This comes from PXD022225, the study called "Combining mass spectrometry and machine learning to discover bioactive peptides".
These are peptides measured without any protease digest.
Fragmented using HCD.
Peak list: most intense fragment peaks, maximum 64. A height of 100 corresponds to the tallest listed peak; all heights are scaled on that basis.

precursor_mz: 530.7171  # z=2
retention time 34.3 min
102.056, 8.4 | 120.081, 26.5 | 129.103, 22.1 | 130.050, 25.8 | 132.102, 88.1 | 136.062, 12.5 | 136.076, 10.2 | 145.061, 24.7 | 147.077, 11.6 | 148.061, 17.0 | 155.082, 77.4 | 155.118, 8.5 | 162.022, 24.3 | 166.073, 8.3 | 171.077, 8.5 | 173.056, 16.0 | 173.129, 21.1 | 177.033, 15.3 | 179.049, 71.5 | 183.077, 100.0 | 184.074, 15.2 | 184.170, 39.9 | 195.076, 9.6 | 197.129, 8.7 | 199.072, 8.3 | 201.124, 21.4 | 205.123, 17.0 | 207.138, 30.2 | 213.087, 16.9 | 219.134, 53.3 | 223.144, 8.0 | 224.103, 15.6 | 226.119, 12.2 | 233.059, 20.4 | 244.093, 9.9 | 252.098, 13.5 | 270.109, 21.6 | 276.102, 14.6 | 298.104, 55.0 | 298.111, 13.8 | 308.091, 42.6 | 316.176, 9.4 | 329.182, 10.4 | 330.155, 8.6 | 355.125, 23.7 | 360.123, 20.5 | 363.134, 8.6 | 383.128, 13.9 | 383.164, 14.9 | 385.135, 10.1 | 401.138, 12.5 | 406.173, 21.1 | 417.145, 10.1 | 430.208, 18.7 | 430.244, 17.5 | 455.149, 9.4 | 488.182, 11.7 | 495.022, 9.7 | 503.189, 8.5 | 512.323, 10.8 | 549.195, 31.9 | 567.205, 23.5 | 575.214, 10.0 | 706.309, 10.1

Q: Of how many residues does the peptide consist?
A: 10 residues in total.

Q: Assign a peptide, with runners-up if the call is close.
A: [-17.0265]-QADGPDM[+15.9949]QSL (confidence 0.99)

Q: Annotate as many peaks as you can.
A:
y1	132.102
a2	155.082
b2	183.077
y2-H2O	201.124
y2	219.134
int(ADG)	244.093
a3	270.109
b3	298.104
y3-H2O	329.182
b4	355.125
int(PDM[+15.9949])	360.123
int(M[+15.9949]QS)	363.134
int(DGPD)	385.135
int(GPDM[+15.9949])	417.145
int(PDM[+15.9949]Q)	488.182
b6-H2O	549.195
b6	567.205
int(PDM[+15.9949]QS)	575.214
y6	706.309

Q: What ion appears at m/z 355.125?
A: The annotation at m/z 355.125 is b4, which stands for the first 4 residues (QADG), charge 1+.